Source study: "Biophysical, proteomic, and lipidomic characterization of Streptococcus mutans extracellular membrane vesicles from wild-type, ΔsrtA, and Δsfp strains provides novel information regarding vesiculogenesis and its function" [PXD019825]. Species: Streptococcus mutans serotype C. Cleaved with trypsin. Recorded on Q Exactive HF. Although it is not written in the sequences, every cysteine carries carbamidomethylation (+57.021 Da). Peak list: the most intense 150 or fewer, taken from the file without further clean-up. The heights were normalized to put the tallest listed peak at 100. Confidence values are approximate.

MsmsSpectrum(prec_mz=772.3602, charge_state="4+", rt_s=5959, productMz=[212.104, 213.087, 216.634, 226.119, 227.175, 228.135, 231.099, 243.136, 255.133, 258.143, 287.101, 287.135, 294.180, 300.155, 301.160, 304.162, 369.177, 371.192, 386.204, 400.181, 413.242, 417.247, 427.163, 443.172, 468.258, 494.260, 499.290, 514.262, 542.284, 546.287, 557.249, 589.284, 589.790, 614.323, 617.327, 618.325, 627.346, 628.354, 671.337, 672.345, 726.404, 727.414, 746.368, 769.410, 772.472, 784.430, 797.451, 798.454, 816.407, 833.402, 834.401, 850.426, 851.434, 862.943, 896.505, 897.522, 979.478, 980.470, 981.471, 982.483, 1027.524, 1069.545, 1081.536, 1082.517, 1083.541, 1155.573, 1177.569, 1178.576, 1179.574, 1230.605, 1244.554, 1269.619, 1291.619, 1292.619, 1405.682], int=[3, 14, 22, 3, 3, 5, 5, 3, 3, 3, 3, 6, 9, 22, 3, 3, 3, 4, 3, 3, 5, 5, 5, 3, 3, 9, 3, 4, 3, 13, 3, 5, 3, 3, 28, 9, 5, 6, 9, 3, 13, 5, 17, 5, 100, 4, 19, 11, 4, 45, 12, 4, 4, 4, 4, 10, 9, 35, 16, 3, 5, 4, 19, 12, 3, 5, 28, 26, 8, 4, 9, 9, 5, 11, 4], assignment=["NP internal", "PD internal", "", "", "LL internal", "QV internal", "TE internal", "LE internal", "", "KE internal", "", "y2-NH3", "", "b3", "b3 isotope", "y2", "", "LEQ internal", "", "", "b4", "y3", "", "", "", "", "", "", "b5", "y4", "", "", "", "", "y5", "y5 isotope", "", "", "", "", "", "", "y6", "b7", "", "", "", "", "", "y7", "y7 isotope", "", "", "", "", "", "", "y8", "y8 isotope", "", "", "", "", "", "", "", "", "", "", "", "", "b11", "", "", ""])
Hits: {"DALLEQVKEENPDMTEYTFSEAELER": "confident, 99%"}
Mods: none; Calculated mass: 3085.4074 Da; Mass error: +1.4 ppm; Intensity explained: 38%; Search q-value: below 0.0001; Protein match: lipoate--protein ligase (IGS65_008310, A0AAX1K295); Location: 199-224; Observed mass: 3085.412 Da; Residues whose order the peaks leave open: D1-L3, Q6-V7, K8-N11, P12-T18, E25-R26